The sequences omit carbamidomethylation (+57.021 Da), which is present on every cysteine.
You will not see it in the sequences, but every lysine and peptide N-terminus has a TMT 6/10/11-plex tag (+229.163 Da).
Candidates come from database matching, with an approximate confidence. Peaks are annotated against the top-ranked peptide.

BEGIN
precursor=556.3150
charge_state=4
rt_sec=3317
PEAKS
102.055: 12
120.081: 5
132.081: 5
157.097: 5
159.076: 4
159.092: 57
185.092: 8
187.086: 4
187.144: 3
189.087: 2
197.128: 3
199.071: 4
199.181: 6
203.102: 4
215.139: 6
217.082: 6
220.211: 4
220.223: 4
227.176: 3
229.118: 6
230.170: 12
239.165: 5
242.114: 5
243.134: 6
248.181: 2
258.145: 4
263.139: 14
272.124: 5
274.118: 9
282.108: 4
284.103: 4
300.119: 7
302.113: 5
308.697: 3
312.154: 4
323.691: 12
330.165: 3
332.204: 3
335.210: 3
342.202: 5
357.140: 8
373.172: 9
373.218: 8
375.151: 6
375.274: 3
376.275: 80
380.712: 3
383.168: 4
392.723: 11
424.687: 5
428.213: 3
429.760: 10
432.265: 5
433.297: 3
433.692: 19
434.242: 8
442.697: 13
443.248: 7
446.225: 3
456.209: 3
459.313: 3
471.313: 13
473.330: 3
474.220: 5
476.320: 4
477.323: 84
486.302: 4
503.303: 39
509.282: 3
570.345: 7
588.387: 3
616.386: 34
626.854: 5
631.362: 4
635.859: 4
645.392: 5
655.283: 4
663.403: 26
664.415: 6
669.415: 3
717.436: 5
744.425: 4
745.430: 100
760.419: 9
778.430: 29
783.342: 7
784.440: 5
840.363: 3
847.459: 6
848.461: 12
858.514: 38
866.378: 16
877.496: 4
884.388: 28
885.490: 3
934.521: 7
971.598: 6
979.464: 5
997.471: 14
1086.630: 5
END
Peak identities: 376.275 -> y1 | 477.323 -> y2 | 239.165 -> y2²⁺ | 663.403 -> y3 | 332.204 -> y3²⁺ | 778.430 -> y4 | 877.496 -> y5 | 934.521 -> y6 | 432.265 -> b2 | 503.303 -> b3 | 616.386 -> b4 | 745.430 -> b5 | 858.514 -> b6 | 971.598 -> b7 | 1086.630 -> b8 | 459.313 -> y2-H2O | 645.392 -> y3-H2O | 323.691 -> y3-NH3²⁺ | 760.419 -> y4-H2O | 380.712 -> y4-H2O²⁺ | 509.282 -> y7-H2O²⁺ | 717.436 -> a5 | 157.097 -> internal GV | 159.076 -> internal TG | 185.092 -> internal TT-H2O | 189.087 -> internal DT-CO | 199.071 -> internal DT-H2O | 199.181 -> internal IL-CO | 203.102 -> internal TT | 215.139 -> internal LE-CO | 217.082 -> internal DT | 227.176 -> internal IL | 229.118 -> internal LD | 243.134 -> internal LE | 258.145 -> internal TGV | 272.124 -> internal GVD | 274.118 -> internal DW-CO | 302.113 -> internal DW | 312.154 -> internal LDT-H2O | 330.165 -> internal LDT | 342.202 -> internal ILD | 373.172 -> internal TGVD | 375.151 -> internal DTTG | 443.248 -> internal ILDT | 102.055 -> immonium E | 159.092 -> immonium W | 230.170 -> cleaved tag
Putative peptide: TTALEILDTTGVDWTK - very high, 99%
Mods: only the fixed ones
Calculated mass: 2221.2248 Da
Precursor error: +2.8 ppm
Bonds covered: 13 of 15
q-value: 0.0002
Source protein: Small ribosomal subunit protein uS13 (rpsM, A0A6P1ZCU5)
Precursor neutral mass: 2221.231 Da
Residues the ladder does not order: T1-T2

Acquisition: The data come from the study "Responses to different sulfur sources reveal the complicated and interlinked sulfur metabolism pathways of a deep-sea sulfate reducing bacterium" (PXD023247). The origin of the sample is Oceanidesulfovibrio marinus. Digestion: trypsin. Fragmentation by HCD; spectra measured on Q Exactive Plus.